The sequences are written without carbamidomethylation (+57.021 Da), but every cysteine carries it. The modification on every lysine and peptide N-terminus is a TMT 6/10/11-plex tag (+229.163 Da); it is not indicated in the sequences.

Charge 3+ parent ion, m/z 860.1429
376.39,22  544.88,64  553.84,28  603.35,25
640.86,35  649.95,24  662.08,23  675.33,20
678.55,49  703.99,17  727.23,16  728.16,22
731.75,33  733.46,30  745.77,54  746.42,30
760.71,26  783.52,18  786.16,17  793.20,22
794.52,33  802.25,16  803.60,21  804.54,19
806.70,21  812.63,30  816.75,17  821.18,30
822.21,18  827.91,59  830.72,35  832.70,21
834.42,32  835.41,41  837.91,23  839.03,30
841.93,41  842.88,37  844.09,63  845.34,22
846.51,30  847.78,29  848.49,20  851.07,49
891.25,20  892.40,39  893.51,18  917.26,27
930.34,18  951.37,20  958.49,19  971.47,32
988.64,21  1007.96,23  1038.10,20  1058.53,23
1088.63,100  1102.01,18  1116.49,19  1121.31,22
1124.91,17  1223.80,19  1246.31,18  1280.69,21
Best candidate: HLELEWSVGPIPVGDTWGK
Match probability: 0.99
Modified residues: only the fixed ones | Calculated mass: 2577.3997 Da | Error: +2.8 ppm | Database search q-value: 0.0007 | Protein match: Lysosomal alpha-mannosidase (MAN2B1, O00754) | Taxon: Homo sapiens | Neutral mass: 2577.407 Da | Stretches of unproven order: H1-S7, P10-I11, T16-G18
Peak assignments:
376.39 → y1
835.41 → y5
892.40 → y6
1088.63 → y8
544.88 → y8(2+)
649.95 → y10(2+)
678.55 → y11(2+)
728.16 → y12(2+)
1223.80 → b8
1280.69 → b9
640.86 → b9(2+)
745.77 → b11(2+)
794.52 → b12(2+)
844.09 → b13(2+)
930.34 → b15(2+)
1102.01 → b18(2+)
893.51 → y6 M+1

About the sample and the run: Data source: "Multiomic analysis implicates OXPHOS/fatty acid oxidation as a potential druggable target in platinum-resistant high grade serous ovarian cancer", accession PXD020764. The biological material was derived from Homo sapiens. Protein digestion was performed with trypsin. Instrument and fragmentation method: Orbitrap Fusion, CID. Fragment tolerance: 0.5 m/z.